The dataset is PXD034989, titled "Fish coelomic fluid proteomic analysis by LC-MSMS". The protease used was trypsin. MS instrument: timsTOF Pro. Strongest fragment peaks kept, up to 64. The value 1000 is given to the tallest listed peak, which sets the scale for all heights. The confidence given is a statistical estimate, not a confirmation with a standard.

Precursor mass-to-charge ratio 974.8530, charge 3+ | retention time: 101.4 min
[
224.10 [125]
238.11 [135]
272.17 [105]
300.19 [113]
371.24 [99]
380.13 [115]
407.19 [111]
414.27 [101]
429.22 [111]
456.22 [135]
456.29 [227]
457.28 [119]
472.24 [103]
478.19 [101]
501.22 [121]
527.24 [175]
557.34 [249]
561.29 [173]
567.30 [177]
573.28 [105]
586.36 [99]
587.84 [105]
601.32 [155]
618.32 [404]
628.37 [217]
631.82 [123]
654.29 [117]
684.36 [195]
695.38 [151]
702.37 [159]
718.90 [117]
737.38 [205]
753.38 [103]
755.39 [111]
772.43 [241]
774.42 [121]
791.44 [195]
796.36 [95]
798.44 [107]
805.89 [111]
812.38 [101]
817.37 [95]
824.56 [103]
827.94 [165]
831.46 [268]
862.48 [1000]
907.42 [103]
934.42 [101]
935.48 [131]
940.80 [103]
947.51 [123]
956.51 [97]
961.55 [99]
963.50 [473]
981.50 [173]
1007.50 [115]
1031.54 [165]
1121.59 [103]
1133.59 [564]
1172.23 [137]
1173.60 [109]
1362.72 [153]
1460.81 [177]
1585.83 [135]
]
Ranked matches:
  AISVETTAYALLQTVVEGDVAYATPIAR (0.90)
Modifications: none
Chemical formula: C131H212N32O43
Theoretical neutral mass: 2921.5386 Da
Precursor error: -0.5 ppm
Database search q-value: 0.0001
Protein: Complement component 4 (LOC115163315, A0A673ZM44)
Protein positions: 1238-1265
Precursor neutral mass: 2921.537 Da
Order not fixed by the main ion series: A1-T6, A8-A10, L11-V16, G18-D19, P25-R28
Assignments: 862.48 y8+ | 1133.59 y11+ | 557.34 y5+ | 456.29 y4+ | 628.37 y6+ | 684.36 b7-H2O+ | 791.44 y7+ | 567.30 y11++ | 702.37 b7+ | 601.32 b6+ | 631.82 y12++ | 774.42 y7-NH3+ | 1007.50 b10+ | 755.39 b8-H2O+ | 961.55 y9+